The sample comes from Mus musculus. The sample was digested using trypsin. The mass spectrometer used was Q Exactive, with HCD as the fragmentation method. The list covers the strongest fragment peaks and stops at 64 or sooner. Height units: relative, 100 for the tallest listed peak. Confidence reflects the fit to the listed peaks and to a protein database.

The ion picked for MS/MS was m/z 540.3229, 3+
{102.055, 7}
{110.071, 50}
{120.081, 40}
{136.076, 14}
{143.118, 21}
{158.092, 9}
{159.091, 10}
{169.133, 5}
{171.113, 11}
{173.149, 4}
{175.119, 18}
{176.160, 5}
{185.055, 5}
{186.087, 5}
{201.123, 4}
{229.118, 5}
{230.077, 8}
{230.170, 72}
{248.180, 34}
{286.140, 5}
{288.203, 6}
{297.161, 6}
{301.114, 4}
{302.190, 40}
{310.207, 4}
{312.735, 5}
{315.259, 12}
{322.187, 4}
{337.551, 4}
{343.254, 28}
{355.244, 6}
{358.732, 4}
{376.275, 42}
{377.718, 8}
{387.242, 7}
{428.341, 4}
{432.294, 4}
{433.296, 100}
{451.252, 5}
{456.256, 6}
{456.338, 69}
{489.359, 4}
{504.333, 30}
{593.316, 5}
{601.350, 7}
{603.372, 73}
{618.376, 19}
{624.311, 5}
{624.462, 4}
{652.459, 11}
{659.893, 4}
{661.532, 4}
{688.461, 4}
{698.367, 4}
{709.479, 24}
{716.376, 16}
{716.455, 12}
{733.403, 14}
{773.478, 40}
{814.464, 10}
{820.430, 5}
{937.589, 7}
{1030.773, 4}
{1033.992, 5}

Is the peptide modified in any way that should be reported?
Yes, list a TMT 6/10/11-plex tag on the N-terminus, oxidation on M3 and a TMT 6/10/11-plex tag on K11.

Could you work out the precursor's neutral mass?
A neutral mass of 1617.947 Da follows from (m/z − 1.00728) × 3.

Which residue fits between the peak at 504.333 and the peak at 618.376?
Here the gap is 114.043, a match for asparagine (N) with its residue mass of 114.043.

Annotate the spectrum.
- y1+ +K[+229.1629], 376.275
- y2+ +G, 433.296
- y3+ +A, 504.333
- y4+ +N, 618.376
- y5+ +D, 733.403
- b1+ +[+229.1629]-L, 343.254
- b2+ +L, 456.338
- b3+ +M[+15.9949], 603.372
- b4+ +L, 716.455
- b5+ +G, 773.478
- y4-NH3+, 601.350
- y5-NH3+, 716.376
- b4-CH4SO+, 652.459
- b5-CH4SO+, 709.479
- b7-CH4SO+, 937.589
- a1+, 315.259
- a2+, 428.341
- a4+, 688.461
- internal LG-CO, 143.118
- internal NA-CO, 158.092
- internal LG, 171.113
- internal NA, 186.087
- internal LD-CO, 201.123
- internal LD, 229.118
- internal DN, 230.077
- internal GLD, 286.140
- internal DNA, 301.114
- cleaved tag, 230.170

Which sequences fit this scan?
[+229.1629]-LLM[+15.9949]LGLDNAGK[+229.1629] - 0.99

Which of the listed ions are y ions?
y1, y2, y3, y4 and y5.

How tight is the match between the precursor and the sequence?
theoretical_mz=540.3249; error=-3.8 ppm.